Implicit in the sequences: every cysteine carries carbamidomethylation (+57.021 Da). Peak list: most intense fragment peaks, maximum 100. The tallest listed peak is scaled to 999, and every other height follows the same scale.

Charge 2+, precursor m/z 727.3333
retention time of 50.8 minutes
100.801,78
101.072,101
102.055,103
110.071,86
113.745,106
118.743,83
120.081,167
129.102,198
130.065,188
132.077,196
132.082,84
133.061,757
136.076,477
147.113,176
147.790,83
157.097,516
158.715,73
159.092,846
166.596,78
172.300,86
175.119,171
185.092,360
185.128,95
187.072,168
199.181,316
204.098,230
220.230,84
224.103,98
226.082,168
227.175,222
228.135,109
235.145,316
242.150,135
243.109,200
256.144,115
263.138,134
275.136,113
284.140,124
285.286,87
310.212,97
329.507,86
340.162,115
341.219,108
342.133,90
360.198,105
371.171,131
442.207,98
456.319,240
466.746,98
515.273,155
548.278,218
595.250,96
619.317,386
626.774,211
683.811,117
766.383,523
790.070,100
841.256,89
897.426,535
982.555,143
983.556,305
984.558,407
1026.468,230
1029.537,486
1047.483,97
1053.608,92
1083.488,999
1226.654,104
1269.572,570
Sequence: SPWGEMFASTGQR [0.99]
Precursor error: +4.4 ppm
Protein: Probable multifunctional mycocerosic acid synthase membrane-associated Mas (mas, I6Y231)
Observed mass: 1452.652 Da
Identified fragments: 175.119 [y1 +R], 360.198 [y3 +GQ], 548.278 [y5 +ST], 619.317 [y6 +A], 766.383 [y7 +F], 897.426 [y8 +M], 1026.468 [y9 +E], 1083.488 [y10 +G], 1269.572 [y11 +W], 683.811 [y12^2 +P], 185.092 [b2 +SP], 371.171 [b3 +W], 626.774 [y11-NH3^2], 157.097 [a2], 187.072 [internal-GE], 256.144 [internal-PW-CO], 284.140 [internal-PW], 101.072 [Imm-Q], 102.055 [Imm-E], 120.081 [Imm-F], 159.092 [Imm-W]

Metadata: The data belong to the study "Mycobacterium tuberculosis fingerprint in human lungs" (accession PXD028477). The study covers Homo sapiens and Mycobacterium tuberculosis H37Rv. Experimental condition: material: exhaled breath condensate; extract: total protein, trypsin digest. Digestion was done with trypsin. Note that the instrument was Q Exactive HF-X.